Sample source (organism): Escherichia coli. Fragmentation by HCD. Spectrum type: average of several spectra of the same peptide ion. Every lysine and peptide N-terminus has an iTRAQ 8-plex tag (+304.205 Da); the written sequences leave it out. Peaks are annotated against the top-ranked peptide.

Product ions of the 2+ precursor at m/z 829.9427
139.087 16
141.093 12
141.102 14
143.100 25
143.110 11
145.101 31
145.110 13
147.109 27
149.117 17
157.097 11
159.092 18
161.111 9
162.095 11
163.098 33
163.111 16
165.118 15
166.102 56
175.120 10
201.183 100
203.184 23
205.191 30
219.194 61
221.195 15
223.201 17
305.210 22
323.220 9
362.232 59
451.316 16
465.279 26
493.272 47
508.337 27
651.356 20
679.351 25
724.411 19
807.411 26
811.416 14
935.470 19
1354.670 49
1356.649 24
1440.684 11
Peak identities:
* 159.092 = imm(W)
* 305.210 = whole tag
* 362.232 = b(1)
* 451.316 = y(1)
* 465.279 = a(2)
* 493.272 = b(2)
* 508.337 = y(2)
* 651.356 = a(3)
* 679.351 = b(3)
* 724.411 = y(4)
* 807.411 = b(4)
* 935.470 = b(5)
Possible identities:
  GMWQQSEGK, 0.99
Mods: only the fixed ones | Monoisotopic mass: 1657.8707 Da | Cleavages seen: 7 of 8 | Source protein: Outer membrane lipoprotein Blc (blc, P0A901) | Species: Escherichia coli